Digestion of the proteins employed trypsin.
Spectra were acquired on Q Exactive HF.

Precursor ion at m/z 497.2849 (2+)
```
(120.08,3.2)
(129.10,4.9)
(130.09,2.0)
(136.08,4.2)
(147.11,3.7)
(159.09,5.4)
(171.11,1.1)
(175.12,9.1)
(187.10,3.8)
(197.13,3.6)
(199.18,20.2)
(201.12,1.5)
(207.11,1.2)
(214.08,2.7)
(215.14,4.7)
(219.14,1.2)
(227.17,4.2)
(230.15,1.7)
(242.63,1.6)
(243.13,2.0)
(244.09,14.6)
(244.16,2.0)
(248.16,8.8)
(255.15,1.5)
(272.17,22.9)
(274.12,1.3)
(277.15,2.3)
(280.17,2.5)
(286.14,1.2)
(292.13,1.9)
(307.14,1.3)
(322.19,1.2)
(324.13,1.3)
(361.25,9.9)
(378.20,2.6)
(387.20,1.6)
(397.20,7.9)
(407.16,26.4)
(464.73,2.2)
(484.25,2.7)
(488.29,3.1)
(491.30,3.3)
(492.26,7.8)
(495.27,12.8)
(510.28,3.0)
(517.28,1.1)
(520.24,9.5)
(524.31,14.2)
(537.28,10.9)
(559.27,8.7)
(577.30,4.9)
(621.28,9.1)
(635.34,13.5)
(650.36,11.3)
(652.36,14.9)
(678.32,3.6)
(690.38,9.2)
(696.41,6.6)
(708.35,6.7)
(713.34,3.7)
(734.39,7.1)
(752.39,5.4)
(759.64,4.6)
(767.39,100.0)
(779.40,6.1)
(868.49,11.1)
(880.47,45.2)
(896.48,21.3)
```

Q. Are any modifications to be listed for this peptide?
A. No, none.

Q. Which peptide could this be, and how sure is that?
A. LLDQYLTK
Reliability: 99%

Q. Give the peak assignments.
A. 129.10: y1-H2O+, 130.09: y1-NH3+, 136.08: imm(Y), 147.11: y1+, 197.13: int. LT-H2O, 199.18: a2+, 215.14: int. LT, 227.17: b2+, 230.15: y2-H2O+, 244.09: int. DQ, 248.16: y2+, 277.15: int. YL, 292.13: int. QY, 361.25: y3+, 378.20: int. YLT, 407.16: int. DQY, 520.24: int. LDQY, 524.31: y4+, 635.34: y5-NH3+, 652.36: y5+, 767.39: y6+, 880.47: y7+